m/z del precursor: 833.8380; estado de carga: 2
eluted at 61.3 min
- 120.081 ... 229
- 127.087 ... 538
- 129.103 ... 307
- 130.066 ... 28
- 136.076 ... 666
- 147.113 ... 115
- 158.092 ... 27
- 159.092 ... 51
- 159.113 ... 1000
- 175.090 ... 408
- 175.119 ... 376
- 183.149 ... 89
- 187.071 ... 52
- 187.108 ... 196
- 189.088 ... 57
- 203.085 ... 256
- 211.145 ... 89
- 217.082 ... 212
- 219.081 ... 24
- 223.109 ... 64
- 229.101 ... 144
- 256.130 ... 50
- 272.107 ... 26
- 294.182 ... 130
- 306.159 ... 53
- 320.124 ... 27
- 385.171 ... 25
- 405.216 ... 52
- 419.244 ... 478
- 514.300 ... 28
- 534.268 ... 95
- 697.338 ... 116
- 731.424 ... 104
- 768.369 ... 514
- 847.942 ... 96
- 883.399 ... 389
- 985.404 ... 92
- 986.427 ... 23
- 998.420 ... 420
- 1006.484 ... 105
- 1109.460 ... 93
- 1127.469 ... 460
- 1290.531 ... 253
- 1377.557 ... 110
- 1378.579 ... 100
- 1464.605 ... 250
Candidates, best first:
* AMSSYEDDAYDIMR | 99%
Modified residues: none; Chemical formula: C69H103N17O27S2; Theoretical neutral mass: 1665.6651 Da; Intensity explained: 56%; Cleavages seen: 12 of 13; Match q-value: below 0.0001; From protein: Dolichyl-diphosphooligosaccharide--protein glycosyltransferase subunit STT3B (STT3B, Q9FX21); Position in protein: 595-608; Species: Arabidopsis thaliana; Measured neutral mass: 1665.661 Da
Fragment annotation:
136.076 → imm Y
158.092 → y1-NH3
175.090 → a2
175.119 → y1
187.071 → int(DA)
203.085 → b2
219.081 → int(MS)
272.107 → b3-H2O
306.159 → y2
419.244 → y3
534.268 → y4
697.338 → y5
768.369 → y6
883.399 → y7
998.420 → y8
1109.460 → y9-H2O
1127.469 → y9
1290.531 → y10
1377.557 → y11
1464.605 → y12

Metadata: organism=Arabidopsis thaliana. Recorded for this sample: strain: Col-0; material: roots; treatment: naphthyl acetic acid; dose: 5 µM; time: 3 days after treatment (17 days growth); medium: 0.3x Murashige and Skoog, 1% sucrose, liquid; extract: anti-GFP co-immunoprecipitation of crosslinked microsomes. Cleaved with trypsin. Data acquired on Q Exactive.